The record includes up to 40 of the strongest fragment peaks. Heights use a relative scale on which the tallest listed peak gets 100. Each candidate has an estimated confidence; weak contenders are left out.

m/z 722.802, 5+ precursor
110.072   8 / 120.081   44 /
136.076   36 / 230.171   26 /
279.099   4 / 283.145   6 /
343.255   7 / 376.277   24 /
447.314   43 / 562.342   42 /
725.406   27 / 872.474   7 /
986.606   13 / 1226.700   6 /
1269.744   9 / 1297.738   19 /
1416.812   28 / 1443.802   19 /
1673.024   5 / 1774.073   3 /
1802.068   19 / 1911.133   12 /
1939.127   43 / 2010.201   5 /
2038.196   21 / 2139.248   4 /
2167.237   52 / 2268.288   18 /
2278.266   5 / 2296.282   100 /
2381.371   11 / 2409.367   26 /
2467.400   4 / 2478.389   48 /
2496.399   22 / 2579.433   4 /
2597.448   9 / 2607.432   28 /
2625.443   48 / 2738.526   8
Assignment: [TMT6plex]-INGK[TMT6plex]DSIEK[TMT6plex]EHVEEISELFYDAK[TMT6plex]
P(correct): 99%
PTMs: a TMT 6/10/11-plex tag on the N-terminus, a TMT 6/10/11-plex tag on K4, a TMT 6/10/11-plex tag on K9 and a TMT 6/10/11-plex tag on K23; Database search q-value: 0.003; Protein match: RuvB-like 1 (RUVBL1, Q9Y265); Observed mass: 3608.974 Da
Annotated peaks: 376.277 -> y1 | 447.314 -> y2 | 562.342 -> y3 | 725.406 -> y4 | 872.474 -> y5 | 343.255 -> b1 | 986.606 -> b5 | 1673.024 -> b9 | 1802.068 -> b10 | 1939.127 -> b11 | 2038.196 -> b12 | 2167.237 -> b13 | 2296.282 -> b14 | 2409.367 -> b15 | 2496.399 -> b16 | 2625.443 -> b17 | 2738.526 -> b18 | 2278.266 -> b14-H2O | 2478.389 -> b16-H2O | 2607.432 -> b17-H2O | 1774.073 -> a10 | 1911.133 -> a11 | 2010.201 -> a12 | 2139.248 -> a13 | 2268.288 -> a14 | 2381.371 -> a15 | 2597.448 -> a17 | 279.099 -> int. YD | 110.072 -> imm. H | 120.081 -> imm. F | 136.076 -> imm. Y | 230.171 -> whole tag

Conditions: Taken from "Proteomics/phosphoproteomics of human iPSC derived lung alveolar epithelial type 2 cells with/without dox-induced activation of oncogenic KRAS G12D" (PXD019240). Material from Homo sapiens was analysed. Sample conditions: strain: iPSC line with NKX2-1 GFP and SFTPC tdTomato reporters; material: iPSC-derived alveolar epithelial type 2 cells; genotype: doxycycline-inducible KRAS G12D in AAVS1; extract: whole proteome; tmt mix: doxycycline vs vehicle. The peptides come from proteins digested with trypsin. Measured on Q Exactive HF-X. Fragment m/z values are singly charged equivalents where a charge could be assigned, and as recorded otherwise.